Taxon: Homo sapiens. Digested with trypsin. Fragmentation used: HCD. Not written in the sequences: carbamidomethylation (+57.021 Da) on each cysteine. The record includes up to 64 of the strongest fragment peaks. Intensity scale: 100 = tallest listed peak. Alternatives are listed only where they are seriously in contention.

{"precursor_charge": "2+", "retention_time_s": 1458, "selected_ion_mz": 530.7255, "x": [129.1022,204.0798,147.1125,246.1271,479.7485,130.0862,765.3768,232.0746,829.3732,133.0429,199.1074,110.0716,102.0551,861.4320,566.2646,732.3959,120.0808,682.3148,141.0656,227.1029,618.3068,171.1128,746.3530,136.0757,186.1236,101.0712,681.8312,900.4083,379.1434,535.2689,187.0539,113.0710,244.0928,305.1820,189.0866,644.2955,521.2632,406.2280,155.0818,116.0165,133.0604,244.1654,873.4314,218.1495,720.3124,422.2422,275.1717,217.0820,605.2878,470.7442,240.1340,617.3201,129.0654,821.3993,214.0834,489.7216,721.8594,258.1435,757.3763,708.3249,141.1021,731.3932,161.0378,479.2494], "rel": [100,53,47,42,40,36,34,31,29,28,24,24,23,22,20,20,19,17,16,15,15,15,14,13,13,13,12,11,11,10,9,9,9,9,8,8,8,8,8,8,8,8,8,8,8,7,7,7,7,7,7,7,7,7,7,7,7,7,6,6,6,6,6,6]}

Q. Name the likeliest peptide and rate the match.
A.
- CAFM[Oxidation]ETSAK	secure

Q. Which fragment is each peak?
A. {"147.1125": "y1 +K", "218.1495": "y2 +A", "305.1820": "y3 +S", "406.2280": "y4 +T", "535.2689": "y5 +E", "682.3148": "y6 +M[Oxidation]", "829.3732": "y7 +F", "900.4083": "y8 +A", "232.0746": "b2 +CA", "379.1434": "b3 +F", "129.1022": "y1-H2O", "130.0862": "y1-NH3", "618.3068": "y6-CH4SO", "765.3768": "y7-CH4SO", "133.0429": "a1", "204.0798": "a2", "102.0551": "imm(E)", "120.0808": "imm(F)"}